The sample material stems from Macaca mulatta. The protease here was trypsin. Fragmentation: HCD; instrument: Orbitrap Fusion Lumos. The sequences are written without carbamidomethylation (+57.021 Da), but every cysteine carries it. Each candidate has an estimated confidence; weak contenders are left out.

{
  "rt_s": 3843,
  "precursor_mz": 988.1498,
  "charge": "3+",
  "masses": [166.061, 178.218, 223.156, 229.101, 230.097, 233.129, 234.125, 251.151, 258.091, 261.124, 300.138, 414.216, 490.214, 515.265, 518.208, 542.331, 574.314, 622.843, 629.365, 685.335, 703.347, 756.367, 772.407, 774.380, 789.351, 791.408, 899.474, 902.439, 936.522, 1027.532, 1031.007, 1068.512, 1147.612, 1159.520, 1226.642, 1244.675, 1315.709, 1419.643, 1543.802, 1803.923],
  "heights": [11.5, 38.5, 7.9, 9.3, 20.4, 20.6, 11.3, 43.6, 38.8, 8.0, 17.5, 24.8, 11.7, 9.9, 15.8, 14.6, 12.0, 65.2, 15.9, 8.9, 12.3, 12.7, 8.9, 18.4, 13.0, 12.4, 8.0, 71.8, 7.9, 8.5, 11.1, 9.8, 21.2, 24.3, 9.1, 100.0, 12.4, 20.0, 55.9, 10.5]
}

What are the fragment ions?
542.33 → y5
629.37 → y6 +S
936.52 → y9 +GHL
1147.61 → y11 +PN
574.31 → y11^2
1244.68 → y12 +P
622.84 → y12^2
1315.71 → y13 +A
1543.80 → y15 +PM
772.41 → y15^2
1803.92 → y17 +PY
1031.01 → y19^2 +PC
251.15 → b2 +IH
414.22 → b3 +Y
515.27 → b4 +T
703.35 → b6 +ST
774.38 → b7 +A
902.44 → b8 +Q
1159.52 → b10 +PC
1419.64 → b12 +PY
685.34 → b6-18
756.37 → b7-18
223.16 → a2
229.10 → internal-PM
230.10 → internal-PC-28
233.13 → internal-PY-28
258.09 → internal-PC
261.12 → internal-PY
300.14 → internal-PMA
518.21 → internal-PCPY

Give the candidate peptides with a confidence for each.
IHYTSTAQPCPYPMAPPNGHLSPVQAK (almost certain)